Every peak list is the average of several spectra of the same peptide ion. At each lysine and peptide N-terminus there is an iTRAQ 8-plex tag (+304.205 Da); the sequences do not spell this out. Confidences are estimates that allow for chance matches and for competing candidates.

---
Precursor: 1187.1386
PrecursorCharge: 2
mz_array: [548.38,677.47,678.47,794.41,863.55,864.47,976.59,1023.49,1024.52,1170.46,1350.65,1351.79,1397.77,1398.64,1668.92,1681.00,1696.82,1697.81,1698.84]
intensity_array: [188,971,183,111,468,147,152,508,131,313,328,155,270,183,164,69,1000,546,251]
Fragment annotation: y3 = 677.47 | y4 = 863.55 | y5 = 976.59 | y8 = 1350.65 | b2 = 548.38 | b4 = 794.41 | b6 = 1023.49 | b7 = 1170.46 | b9 = 1397.77 | b11 = 1696.82 | a11 = 1668.92 | y3+i = 678.47 | y4+i = 864.47 | b6+i = 1024.52 | y8+i = 1351.79 | b9+i = 1398.64 | b11+i = 1697.81
Peptide candidates:
* QDVFNDFVQLWPEK [almost certain]
Mods: only the fixed ones
Share of listed intensity explained: 95%
Protein: Alpha-glucan phosphorylase 1 (PHS1, Q9LIB2)
Residues: 588-601
Residues the ladder does not order: Q1-D2, V3-F4, N5-D6, V8-Q9, P12-K14

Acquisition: The sample is from Arabidopsis thaliana. The spectra were recorded with CID fragmentation. Fragment masses are of low resolution, good to about 0.5 m/z.